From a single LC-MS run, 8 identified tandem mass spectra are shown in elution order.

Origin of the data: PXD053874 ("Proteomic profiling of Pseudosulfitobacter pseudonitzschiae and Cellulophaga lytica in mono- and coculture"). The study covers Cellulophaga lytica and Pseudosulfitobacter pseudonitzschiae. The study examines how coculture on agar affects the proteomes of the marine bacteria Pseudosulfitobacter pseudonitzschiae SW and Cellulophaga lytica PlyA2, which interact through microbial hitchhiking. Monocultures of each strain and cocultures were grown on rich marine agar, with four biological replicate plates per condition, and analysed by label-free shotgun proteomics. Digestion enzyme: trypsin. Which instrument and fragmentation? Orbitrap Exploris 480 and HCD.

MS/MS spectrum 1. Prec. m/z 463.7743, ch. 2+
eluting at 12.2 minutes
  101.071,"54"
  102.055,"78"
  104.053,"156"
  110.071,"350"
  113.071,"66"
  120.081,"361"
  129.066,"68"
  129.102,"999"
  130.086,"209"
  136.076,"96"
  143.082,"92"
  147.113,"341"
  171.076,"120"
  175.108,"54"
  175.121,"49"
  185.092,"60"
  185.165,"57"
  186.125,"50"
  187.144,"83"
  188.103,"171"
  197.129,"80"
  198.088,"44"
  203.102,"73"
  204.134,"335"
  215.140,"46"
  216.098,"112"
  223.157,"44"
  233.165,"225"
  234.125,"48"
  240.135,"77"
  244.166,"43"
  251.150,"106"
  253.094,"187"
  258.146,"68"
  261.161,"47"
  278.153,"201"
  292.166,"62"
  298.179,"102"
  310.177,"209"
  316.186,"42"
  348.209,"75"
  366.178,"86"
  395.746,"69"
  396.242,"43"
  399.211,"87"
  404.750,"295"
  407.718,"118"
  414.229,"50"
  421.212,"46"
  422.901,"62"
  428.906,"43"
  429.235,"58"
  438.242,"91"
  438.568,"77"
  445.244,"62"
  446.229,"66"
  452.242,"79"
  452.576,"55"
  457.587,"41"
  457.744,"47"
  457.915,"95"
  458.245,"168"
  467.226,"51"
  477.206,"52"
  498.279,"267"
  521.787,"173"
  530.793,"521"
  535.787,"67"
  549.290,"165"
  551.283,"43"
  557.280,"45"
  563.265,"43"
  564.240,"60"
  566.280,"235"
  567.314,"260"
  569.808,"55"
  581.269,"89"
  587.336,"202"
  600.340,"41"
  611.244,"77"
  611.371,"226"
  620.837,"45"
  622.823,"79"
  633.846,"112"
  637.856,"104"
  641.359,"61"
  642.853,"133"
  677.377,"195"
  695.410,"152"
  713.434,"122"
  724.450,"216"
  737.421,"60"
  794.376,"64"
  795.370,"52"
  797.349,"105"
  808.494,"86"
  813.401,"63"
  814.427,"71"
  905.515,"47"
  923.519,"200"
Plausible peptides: {"TTLIVSHR": "90%"}
Mass error: -0.5 ppm
Precursor neutral mass: 925.534 Da
Fragment matches:
mz,ion
110.071,Imm-H
498.279,y4
611.371,y5
724.450,y6
298.179,b3-H2O
399.211,y3
203.102,b2
185.092,b2-H2O
175.108,a2
175.121,y1
316.186,b3

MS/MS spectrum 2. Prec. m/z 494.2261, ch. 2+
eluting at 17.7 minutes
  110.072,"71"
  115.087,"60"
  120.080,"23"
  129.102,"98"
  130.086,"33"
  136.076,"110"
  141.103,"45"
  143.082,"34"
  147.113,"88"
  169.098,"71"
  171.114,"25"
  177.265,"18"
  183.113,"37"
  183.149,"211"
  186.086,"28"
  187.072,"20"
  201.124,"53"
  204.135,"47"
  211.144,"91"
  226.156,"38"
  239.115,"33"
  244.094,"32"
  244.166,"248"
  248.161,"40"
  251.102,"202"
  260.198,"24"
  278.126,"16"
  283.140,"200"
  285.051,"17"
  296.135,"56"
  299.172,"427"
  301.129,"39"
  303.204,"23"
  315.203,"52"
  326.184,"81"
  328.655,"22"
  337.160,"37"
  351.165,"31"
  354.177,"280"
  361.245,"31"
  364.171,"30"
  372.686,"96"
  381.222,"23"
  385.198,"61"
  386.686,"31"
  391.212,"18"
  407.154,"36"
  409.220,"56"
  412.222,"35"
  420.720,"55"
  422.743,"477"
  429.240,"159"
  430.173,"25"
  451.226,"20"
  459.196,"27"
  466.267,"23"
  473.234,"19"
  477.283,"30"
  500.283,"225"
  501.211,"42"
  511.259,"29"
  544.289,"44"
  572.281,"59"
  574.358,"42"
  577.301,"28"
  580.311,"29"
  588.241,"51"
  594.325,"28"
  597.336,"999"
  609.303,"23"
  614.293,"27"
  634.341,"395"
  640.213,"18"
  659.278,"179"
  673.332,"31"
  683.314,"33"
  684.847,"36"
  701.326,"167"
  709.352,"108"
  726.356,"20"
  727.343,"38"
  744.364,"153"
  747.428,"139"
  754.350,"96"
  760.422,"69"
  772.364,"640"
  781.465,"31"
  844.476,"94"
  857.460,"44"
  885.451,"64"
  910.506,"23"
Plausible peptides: {"DYDQYVGK": "90%"}
Mass error: +3.2 ppm
Precursor neutral mass: 986.438 Da
Fragment matches:
mz,ion
251.102,a2
136.076,Imm-Y
709.352,y6
129.102,y1-H2O
147.113,y1
204.135,y2
130.086,y1-NH3
577.301,y5-NH3
594.325,y5
303.204,y3
466.267,y4
Likely co-fragmented peptide: LGTHYEALPANAPK (3+, m/z 494.60): b2 171.114, y2 244.166, y3 315.203, b4 409.220, y5 500.283, b5 572.281, y6 597.336, b6 701.326, b7 772.364, b8 885.451, y9 910.506

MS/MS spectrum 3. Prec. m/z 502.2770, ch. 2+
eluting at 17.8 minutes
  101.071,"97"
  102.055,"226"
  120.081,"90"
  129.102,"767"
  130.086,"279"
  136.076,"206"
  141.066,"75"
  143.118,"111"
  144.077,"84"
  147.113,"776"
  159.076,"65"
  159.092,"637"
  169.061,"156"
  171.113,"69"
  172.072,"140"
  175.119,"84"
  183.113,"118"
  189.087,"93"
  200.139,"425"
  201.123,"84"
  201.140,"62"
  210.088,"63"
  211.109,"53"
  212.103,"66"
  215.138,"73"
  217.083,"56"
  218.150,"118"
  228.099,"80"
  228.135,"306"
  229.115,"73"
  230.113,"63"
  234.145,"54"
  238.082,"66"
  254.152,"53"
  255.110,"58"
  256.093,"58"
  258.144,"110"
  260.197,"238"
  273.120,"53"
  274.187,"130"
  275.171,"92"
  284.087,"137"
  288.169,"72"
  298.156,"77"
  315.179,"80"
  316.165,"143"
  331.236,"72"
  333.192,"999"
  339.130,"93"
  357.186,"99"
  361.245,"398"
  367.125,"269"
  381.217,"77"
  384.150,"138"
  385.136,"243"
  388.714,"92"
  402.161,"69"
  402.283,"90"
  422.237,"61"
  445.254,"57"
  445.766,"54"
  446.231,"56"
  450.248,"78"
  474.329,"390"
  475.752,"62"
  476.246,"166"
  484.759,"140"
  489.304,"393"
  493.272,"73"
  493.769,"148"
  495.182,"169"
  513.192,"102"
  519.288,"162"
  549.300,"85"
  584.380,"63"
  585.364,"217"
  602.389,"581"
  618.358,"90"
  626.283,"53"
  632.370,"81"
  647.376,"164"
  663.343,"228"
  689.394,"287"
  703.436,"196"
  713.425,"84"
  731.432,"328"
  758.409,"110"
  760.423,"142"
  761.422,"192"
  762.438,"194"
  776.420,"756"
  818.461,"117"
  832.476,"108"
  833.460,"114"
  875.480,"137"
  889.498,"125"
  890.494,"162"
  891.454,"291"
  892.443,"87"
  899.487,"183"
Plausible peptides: {"NGTELGTLAK": "99%"}
Mass error: +4.9 ppm
Precursor neutral mass: 1002.539 Da
Fragment matches:
mz,ion
147.113,y1
129.102,y1-H2O
602.389,y6
200.139,y2-H2O
489.304,y5
731.432,y7
130.086,y1-NH3
385.136,b4-NH3
102.055,Imm-E
585.364,y6-NH3
172.072,b2
384.150,b4-H2O
889.498,y9
218.150,y2
832.476,y8
201.123,y2-NH3
144.077,a2
713.425,y7-H2O
493.272,parent-H2O++
331.236,y3
402.161,b4
584.380,y6-H2O
255.110,b3-H2O
256.093,b3-NH3
445.254,y9++
273.120,b3

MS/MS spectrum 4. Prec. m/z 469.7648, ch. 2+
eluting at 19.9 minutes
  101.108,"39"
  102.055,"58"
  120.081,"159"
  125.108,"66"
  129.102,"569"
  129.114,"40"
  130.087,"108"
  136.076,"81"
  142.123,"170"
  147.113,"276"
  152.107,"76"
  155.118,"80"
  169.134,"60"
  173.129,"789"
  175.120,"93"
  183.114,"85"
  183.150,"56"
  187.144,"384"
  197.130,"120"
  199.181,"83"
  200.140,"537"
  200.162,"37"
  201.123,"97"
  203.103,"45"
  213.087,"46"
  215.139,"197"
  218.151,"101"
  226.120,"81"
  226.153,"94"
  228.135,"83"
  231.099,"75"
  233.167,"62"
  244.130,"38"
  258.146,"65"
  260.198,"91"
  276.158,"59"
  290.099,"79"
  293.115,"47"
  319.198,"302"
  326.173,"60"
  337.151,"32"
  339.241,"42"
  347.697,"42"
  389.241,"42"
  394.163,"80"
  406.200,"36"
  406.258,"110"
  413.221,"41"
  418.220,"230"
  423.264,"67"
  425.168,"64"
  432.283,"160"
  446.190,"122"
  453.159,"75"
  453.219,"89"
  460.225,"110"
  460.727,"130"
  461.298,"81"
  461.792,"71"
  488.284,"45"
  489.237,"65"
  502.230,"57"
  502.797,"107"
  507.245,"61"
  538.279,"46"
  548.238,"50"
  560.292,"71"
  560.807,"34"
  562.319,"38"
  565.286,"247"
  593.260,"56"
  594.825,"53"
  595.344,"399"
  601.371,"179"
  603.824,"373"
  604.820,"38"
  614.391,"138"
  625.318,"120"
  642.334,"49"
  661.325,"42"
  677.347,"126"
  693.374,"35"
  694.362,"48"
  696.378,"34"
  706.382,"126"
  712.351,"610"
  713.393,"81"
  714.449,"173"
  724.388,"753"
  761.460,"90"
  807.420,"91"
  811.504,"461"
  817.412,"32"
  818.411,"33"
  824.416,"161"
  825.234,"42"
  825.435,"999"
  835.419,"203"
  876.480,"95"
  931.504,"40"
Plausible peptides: {"LTEYLTAK": "99%"}
Mass error: +3.2 ppm
Precursor neutral mass: 937.515 Da
Fragment matches:
mz,ion
825.435,y7
724.388,y6
129.102,y1-H2O
200.140,y2-H2O
595.344,y5
187.144,a2
319.198,y3
147.113,y1
215.139,b2
432.283,y4
706.382,y6-H2O
197.130,b2-H2O
130.087,y1-NH3
218.151,y2
201.123,y2-NH3
807.420,y7-H2O
136.076,Imm-Y
394.163,int. TEY
489.237,b4-H2O
507.245,b4
326.173,b3-H2O
102.055,Imm-E
413.221,y7++
101.108,Imm-K
406.200,int. EYL
Likely co-fragmented peptide: KPILEIAR (2+, m/z 470.30): y1 175.120, b2 226.153, b3 339.241, y4 488.284, y5 601.371, y6 714.449, y7 811.504

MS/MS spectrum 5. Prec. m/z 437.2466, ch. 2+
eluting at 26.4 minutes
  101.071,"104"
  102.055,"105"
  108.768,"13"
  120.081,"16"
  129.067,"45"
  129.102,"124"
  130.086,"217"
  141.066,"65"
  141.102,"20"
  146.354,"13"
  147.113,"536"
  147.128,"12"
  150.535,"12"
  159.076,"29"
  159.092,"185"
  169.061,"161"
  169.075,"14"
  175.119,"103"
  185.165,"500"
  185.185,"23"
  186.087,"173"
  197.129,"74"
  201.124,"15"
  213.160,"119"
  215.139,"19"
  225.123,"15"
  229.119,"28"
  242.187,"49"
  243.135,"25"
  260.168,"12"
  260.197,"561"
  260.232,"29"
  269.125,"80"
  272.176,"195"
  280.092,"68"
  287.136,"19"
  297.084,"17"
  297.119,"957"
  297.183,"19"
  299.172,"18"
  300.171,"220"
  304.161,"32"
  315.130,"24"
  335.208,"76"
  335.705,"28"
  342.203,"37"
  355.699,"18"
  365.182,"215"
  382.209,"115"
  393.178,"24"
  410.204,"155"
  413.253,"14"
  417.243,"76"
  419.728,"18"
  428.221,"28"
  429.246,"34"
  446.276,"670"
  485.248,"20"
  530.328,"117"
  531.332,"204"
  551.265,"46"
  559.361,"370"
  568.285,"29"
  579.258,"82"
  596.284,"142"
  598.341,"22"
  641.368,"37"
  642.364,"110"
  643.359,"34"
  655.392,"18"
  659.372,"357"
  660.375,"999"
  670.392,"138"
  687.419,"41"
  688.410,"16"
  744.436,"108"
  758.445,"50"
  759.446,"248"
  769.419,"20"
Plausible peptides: {"EGQLWIK": "99%"}
Mass error: +3.5 ppm
Precursor neutral mass: 872.479 Da
Fragment matches:
mz,ion
297.119,b3-H2O
446.276,y3
260.197,y2
147.113,y1
559.361,y4
300.171,int. LW
130.086,y1-NH3
272.176,int. LW-CO
159.092,Imm-W
186.087,int. GQ
169.061,b2-H2O
410.204,b4-H2O
596.284,b5-H2O
670.392,y5-NH3
129.102,y1-H2O
744.436,y6
102.055,a1
101.071,Imm-Q
242.187,y2-H2O
687.419,y5
429.246,y3-NH3
159.076,a2
315.130,b3
485.248,int. GQLW
287.136,a3
299.172,int. GQL
413.253,int. LWI

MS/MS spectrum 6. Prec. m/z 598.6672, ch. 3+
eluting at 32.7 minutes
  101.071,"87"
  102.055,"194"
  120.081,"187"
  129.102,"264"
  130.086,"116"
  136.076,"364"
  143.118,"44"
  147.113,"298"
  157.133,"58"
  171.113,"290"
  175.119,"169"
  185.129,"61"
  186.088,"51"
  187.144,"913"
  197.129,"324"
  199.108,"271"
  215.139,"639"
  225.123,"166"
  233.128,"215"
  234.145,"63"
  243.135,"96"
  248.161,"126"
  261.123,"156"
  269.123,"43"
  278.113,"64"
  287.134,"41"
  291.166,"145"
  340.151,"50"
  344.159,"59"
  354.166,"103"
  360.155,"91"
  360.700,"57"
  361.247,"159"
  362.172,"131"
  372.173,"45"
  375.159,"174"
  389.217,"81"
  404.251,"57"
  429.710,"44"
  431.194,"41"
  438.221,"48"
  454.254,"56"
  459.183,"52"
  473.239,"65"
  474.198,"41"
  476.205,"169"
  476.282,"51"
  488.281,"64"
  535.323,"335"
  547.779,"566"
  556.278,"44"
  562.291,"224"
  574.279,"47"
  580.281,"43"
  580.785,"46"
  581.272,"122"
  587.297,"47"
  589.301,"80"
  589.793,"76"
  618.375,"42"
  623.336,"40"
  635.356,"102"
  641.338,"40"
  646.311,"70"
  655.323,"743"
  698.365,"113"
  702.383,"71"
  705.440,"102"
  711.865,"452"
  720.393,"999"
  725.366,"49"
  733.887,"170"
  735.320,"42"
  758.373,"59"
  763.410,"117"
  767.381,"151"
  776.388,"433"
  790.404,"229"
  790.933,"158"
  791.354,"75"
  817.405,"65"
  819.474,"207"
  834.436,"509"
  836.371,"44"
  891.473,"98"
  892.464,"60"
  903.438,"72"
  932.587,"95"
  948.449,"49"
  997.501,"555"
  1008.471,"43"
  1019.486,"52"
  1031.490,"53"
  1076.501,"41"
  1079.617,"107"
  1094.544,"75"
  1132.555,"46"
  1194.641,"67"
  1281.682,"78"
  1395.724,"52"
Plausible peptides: {"TIIANSDFLNGLPYKK": "99%"}
Mass error: +4.1 ppm
Precursor neutral mass: 1792.980 Da
Fragment matches:
mz,ion
187.144,a2
215.139,b2
136.076,Imm-Y
535.323,y4
197.129,b2-H2O
147.113,y1
129.102,y1-H2O
819.474,y7
120.081,Imm-F
733.887,y13++
130.086,y1-NH3
698.365,y12++
1079.617,y9
705.440,y6
389.217,int. PYK
1281.682,y11
1194.641,y10
1395.724,y12
725.366,y13-NH3++
641.338,y11++
Likely co-fragmented peptide: TPYNPFDLTK (2+, m/z 598.30): b2 199.108, y2 248.161, y3 361.247, b3 362.172, y5 623.336, y6 720.393, y7 834.436, b8 948.449, y8 997.501, y9 1094.544

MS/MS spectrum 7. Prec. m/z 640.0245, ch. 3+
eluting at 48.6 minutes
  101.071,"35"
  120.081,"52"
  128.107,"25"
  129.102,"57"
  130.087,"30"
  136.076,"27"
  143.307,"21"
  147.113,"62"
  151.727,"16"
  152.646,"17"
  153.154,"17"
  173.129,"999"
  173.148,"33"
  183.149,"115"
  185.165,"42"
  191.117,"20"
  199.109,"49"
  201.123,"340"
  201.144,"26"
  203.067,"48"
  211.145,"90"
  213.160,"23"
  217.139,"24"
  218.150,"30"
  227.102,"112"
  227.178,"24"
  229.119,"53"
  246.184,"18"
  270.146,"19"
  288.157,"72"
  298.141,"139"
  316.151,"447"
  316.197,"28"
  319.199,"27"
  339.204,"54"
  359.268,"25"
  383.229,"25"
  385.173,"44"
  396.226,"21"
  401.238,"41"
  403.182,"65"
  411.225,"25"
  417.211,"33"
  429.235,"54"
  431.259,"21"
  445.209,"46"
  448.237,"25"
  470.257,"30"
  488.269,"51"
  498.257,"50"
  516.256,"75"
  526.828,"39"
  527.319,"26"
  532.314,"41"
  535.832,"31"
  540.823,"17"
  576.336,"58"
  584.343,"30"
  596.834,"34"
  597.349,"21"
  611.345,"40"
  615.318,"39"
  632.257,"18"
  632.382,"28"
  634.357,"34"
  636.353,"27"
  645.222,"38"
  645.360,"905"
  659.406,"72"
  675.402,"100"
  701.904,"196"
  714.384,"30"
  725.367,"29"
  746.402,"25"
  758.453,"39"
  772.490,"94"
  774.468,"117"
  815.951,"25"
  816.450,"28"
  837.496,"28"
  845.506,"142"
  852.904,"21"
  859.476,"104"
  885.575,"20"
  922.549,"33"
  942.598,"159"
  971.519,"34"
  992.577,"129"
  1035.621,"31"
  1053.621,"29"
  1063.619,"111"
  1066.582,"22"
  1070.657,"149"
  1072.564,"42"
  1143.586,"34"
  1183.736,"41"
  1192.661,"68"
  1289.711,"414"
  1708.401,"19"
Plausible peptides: {"SLSDLLPEAFAVVKETAK": "99%"}
Mass error: +3.0 ppm
Precursor neutral mass: 1917.052 Da
Fragment matches:
mz,ion
173.129,a2
645.360,y12++
316.151,int. LSD
1289.711,y12
201.123,b2
701.904,y13++
845.506,y8
298.141,int. PEA
992.577,y9
774.468,y7
183.149,int. LP-CO
227.102,int. PE
1063.619,y10
859.476,y16++
675.402,y6
211.145,int. LP
288.157,b3
1192.661,y11
403.182,b4
147.113,y1
576.336,y5
129.102,y1-H2O
429.235,int. LSDL
229.119,int. DL
120.081,Imm-F
498.257,b5-H2O
199.109,int. PE-CO
203.067,int. SD
445.209,int. PEAF
385.173,b4-H2O
532.314,y10++
611.345,b6-H2O
758.453,y14++
615.318,int. PEAFAV
634.357,parent-NH3+++
596.834,y11++
130.087,y1-NH3
218.150,y2
816.450,y15++ 13C
636.353,y12-H2O++
319.199,y3
815.951,y15++
448.237,y4
411.225,int. LPEA
270.146,b3-H2O

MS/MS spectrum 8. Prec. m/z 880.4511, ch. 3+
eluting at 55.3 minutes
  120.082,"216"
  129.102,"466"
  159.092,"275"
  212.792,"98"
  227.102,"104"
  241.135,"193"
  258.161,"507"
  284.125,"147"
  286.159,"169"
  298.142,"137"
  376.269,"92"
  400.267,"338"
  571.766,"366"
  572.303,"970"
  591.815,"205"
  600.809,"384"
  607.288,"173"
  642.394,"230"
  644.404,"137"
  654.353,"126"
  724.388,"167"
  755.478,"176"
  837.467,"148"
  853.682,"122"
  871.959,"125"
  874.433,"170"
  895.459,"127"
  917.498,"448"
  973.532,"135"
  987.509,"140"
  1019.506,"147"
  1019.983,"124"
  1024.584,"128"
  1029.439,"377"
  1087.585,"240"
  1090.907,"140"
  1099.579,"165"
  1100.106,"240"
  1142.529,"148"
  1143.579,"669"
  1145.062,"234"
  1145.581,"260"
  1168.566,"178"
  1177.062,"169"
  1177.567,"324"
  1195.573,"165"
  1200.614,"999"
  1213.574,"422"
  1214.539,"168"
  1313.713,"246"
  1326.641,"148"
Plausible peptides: {"EGESSPVDEVLAIIGPEGTDVDAVLK": "90%"}
Mass error: +3.4 ppm
Precursor neutral mass: 2638.331 Da
Fragment matches:
mz,ion
1200.614,y12
572.303,y11++
1143.579,y11
129.102,y1-H2O
917.498,y9
1213.574,b12
600.809,y12++
1029.439,b10
1313.713,y13
591.815,y12-H2O++
874.433,parent-H2O+++
1142.529,b11
1326.641,b13
284.125,int. GPE
644.404,y6
227.102,int. PE